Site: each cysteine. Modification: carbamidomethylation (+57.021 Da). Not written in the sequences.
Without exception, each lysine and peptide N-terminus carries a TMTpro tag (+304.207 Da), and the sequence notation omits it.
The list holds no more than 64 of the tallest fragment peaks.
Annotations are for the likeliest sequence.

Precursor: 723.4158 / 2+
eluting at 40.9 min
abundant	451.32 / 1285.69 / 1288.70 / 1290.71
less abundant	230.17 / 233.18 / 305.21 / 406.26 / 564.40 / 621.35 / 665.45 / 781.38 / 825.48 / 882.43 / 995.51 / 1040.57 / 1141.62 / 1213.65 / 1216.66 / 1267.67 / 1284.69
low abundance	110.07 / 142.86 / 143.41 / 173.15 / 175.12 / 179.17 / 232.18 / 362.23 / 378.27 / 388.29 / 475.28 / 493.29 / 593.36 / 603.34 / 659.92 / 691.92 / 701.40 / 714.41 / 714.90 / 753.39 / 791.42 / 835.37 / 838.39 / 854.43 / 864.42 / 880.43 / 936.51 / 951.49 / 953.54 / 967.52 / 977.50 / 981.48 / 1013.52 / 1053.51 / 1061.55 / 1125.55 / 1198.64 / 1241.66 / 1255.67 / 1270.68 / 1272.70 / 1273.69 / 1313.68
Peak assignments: 451.32 y1 +K, 564.40 y2 +L, 665.45 y3 +T, 825.48 y4 +C, 953.54 y5 +Q, 1040.57 y6 +S, 406.26 b1 +T, 493.29 b2 +S, 621.35 b3 +Q, 781.38 b4 +C, 882.43 b5 +T, 995.51 b6 +L, 936.51 y5-NH3, 475.28 b2-H2O, 603.34 b3-H2O, 864.42 b5-H2O, 977.50 b6-H2O, 378.27 a1, 593.36 a3, 753.39 a4, 854.43 a5, 967.52 a6, 714.41 precursor-H2O++, 714.90 precursor-NH3++, 305.21 tag ion
Sequence: TSQCTLK (0.99)
Chemical formula: C49[13C]14H110N12[15N]4O19S
Calculated mass: 1444.8205 Da
Share of listed intensity explained: 42%
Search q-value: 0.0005
Protein's organism: Homo sapiens
Measured neutral mass: 1444.817 Da

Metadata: Organism: Homo sapiens. Protein digestion was performed with trypsin. Fragmentation was carried out by HCD, with Orbitrap Exploris 480 as the instrument.